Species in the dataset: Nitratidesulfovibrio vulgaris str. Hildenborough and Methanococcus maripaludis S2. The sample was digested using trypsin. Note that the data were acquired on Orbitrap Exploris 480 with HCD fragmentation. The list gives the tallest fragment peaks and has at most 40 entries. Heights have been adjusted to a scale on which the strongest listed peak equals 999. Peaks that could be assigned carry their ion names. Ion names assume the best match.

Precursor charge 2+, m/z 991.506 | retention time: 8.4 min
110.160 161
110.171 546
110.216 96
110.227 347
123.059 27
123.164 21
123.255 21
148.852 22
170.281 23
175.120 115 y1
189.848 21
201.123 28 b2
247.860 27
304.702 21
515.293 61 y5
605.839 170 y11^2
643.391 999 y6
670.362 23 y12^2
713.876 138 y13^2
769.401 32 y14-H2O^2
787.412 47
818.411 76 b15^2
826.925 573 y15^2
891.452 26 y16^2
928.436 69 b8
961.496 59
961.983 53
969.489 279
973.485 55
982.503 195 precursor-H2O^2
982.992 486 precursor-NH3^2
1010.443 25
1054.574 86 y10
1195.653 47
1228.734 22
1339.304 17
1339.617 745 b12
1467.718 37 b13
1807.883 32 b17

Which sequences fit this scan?
  TVEPESERPQADKPATAR | secure

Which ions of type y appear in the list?
y1, y5, y6, y10, y11, y12, y13, y15 and y16.

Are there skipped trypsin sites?
No, none.